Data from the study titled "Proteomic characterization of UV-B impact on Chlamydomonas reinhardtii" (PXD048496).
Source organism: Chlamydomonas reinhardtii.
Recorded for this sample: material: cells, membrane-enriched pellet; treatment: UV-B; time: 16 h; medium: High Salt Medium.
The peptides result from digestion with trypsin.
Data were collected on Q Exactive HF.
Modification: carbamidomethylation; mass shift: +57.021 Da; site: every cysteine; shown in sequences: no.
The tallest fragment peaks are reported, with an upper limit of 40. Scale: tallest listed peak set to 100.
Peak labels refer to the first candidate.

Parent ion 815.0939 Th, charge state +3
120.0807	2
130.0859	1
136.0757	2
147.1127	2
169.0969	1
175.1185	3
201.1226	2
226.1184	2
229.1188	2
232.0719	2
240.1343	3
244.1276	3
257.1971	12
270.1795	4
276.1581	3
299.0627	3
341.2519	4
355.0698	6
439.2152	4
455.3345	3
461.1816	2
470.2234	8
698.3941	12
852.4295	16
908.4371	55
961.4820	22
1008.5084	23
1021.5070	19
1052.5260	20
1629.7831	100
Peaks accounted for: 147.11 is y1 +K; 276.16 is y2 +E; 439.22 is y3 +Y; 908.44 is y8; 1021.51 is y9 +L; 1629.78 is y14; 1008.51 is y18++; 341.25 is b3 +VKL; 130.09 is y1-NH3; 201.12 is internal-LS; 229.12 is internal-DL; 244.13 is internal-DK; 136.08 is immonium Y
Hits:
1) VKLSTEGVDKIHDLGPLSDYEK | strong
PTMs: none
Formula: C108H175N27O37
Theoretical neutral mass: 2442.2642 Da
Error: -1.8 ppm
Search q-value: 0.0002
Stretches of unproven order: V1-L3, T5-V8, D9-D13, G15-D19